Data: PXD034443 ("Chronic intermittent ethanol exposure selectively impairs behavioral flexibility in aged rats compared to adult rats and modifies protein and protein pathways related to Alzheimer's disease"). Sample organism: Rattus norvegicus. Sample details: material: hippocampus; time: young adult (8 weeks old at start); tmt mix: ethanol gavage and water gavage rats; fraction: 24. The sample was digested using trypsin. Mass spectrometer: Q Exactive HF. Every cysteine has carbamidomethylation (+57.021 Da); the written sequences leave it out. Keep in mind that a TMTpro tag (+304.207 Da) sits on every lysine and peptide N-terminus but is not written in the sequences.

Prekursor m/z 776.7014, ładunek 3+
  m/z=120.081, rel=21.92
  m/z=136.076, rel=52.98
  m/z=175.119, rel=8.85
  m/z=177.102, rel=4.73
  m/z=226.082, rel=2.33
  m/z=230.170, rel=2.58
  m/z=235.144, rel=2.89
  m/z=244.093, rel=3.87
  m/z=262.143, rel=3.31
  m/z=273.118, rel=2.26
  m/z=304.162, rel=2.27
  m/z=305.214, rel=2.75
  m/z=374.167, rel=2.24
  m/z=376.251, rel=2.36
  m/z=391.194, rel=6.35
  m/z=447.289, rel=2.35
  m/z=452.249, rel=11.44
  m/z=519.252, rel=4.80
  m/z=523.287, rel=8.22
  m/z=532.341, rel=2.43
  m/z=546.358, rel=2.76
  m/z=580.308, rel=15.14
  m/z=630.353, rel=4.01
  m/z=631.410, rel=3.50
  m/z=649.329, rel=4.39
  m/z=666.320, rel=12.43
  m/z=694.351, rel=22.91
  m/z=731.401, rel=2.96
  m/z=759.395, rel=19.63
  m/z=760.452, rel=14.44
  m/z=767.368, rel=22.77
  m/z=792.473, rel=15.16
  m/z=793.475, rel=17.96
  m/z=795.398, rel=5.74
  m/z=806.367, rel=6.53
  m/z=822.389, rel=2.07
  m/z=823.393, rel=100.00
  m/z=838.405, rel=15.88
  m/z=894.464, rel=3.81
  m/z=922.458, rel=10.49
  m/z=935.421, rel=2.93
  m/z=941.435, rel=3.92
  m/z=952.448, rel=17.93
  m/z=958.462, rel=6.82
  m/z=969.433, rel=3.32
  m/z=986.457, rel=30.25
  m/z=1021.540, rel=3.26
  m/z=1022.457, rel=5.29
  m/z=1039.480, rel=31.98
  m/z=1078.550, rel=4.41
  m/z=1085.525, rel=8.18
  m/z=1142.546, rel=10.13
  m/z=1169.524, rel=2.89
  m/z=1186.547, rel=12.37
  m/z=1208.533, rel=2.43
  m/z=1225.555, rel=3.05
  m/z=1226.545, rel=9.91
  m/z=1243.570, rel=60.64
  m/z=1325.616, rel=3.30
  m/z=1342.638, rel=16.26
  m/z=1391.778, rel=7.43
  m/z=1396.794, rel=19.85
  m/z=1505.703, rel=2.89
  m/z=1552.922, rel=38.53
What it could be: {"M(ox)AGNEYVGFSNATFQSER": 0.99}
PTMs: oxidation on M1
Theoretical neutral mass: 2327.0813 Da
Precursor mass error: +0.5 ppm
Protein: Glutaminase kidney isoform, mitochondrial (Gls, P13264)
Location: 370-387
Organism: Rattus norvegicus
Neutral mass: 2327.082 Da
Peak annotations: immonium F = 120.081, immonium Y = 136.076, y(1) = 175.119, internal NE-H2O = 226.082, internal NE = 244.093, internal SNA = 273.118, y(2) = 304.162, intact tag = 305.214, y(3)-NH3 = 374.167, y(3) = 391.194, b(1) = 452.249, y(4) = 519.252, b(2) = 523.287, b(3) = 580.308, b(4)-CH4SO = 630.353, y(5) = 666.320, b(4) = 694.351, b(5)-CH4SO = 759.395, y(6) = 767.368, a(5) = 795.398, b(5)-NH3 = 806.367, b(5) = 823.393, y(7) = 838.405, b(6)-CH4SO = 922.458, y(8)-NH3 = 935.421, y(8) = 952.448, a(6) = 958.462, b(6)-NH3 = 969.433, b(6) = 986.457, y(9)-NH3 = 1022.457, y(9) = 1039.480, b(8)-CH4SO = 1078.550, b(7) = 1085.525, b(8) = 1142.546, y(10)-NH3 = 1169.524, y(10) = 1186.547, y(11)-H2O = 1225.555, y(11)-NH3 = 1226.545, y(11) = 1243.570, y(12)-NH3 = 1325.616, y(12) = 1342.638, y(13) = 1505.703